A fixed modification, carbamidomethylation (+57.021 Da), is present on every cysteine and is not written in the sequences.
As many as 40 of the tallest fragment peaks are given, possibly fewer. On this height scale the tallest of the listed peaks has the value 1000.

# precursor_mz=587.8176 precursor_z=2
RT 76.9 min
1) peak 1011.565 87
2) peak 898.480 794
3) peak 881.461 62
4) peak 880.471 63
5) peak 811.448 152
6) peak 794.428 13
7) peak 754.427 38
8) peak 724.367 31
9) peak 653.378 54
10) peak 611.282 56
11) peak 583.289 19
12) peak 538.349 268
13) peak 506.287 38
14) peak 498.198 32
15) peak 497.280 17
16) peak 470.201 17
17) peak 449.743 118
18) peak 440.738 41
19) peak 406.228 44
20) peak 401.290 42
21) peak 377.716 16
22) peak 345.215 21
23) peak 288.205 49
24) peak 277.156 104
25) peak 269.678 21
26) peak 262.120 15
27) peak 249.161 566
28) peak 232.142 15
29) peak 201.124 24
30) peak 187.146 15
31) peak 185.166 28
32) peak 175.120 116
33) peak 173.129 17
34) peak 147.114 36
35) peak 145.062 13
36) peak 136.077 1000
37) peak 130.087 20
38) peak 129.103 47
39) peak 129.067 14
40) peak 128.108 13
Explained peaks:
| m/z | ion |
|---|---|
| 175.120 | y1 |
| 288.205 | y2 |
| 401.290 | y3 |
| 538.349 | y4 |
| 653.378 | y5 |
| 754.427 | y6 |
| 377.716 | y6^2 |
| 811.448 | y7 |
| 406.228 | y7^2 |
| 898.480 | y8 |
| 449.743 | y8^2 |
| 1011.565 | y9 |
| 506.287 | y9^2 |
| 277.156 | b2 |
| 794.428 | y7-NH3 |
| 880.471 | y8-H2O |
| 881.461 | y8-NH3 |
| 440.738 | y8-H2O^2 |
| 497.280 | y9-H2O^2 |
| 249.161 | a2 |
| 145.062 | int SG |
| 173.129 | int LS-CO |
| 201.124 | int LS |
| 136.077 | immonium Y |
Shortlist:
- YLSGTDHIIR, 99%
Mods: none; Chemical formula: C52H83N15O16; Calculated monoisotopic mass: 1173.6142 Da; Share of listed intensity explained: 90%; Protein's organism: Bombyx mori; Observed mass: 1173.621 Da; Specificity: one end was not made by the enzyme

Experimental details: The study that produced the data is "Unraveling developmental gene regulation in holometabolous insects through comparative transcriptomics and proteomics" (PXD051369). Biological source: Bombyx mori. Experimental condition: material: whole animal; time: egg, freshly laid (white); stage: egg. Digestion protease: trypsin. Fragmentation: HCD; instrument: Orbitrap Exploris 480.